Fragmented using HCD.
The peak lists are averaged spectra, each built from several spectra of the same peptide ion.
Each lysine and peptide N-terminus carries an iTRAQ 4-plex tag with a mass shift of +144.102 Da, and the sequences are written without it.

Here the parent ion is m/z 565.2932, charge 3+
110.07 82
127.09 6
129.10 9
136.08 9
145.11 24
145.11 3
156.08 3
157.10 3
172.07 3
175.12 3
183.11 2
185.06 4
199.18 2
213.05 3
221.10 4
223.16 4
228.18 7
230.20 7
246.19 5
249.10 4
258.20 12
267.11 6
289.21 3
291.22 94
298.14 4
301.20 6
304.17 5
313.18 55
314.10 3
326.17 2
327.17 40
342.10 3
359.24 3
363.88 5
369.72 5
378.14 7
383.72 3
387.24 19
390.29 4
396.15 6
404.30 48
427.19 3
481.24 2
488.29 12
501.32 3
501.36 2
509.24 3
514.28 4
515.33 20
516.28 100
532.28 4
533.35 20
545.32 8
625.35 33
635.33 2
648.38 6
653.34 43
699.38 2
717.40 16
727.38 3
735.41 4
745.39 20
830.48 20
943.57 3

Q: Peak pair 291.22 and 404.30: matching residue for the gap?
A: A difference of 113.08 is observed; it matches leucine or isoleucine (L/I), residue mass 113.08.

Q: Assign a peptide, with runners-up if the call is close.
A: IEEHILS(ph)DELK
Probability: 99%

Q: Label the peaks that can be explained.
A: 110.07 is H immonium; 145.11 is whole tag; 230.20 is a1; 249.10 is internal-EH-H2O; 258.20 is b1; 267.11 is internal-EH; 291.22 is y1; 327.17 is b4 2+; 359.24 is a2; 378.14 is internal-EEH-H2O; 383.72 is b5 2+; 387.24 is b2; 396.15 is internal-EEH; 404.30 is y2; 488.29 is a3; 509.24 is internal-EEHI; 515.33 is y3-H2O; 516.28 is b3; 532.28 is b8-H3PO4 2+; 533.35 is y3; 625.35 is a4; 635.33 is b4-H2O; 648.38 is y4; 653.34 is b4; 717.40 is y5-H3PO4; 830.48 is y6-H3PO4; 943.57 is y7-H3PO4

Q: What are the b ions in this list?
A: b1, b2, b3, b4 and b5.

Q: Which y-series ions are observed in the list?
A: y1, y2, y3 and y4.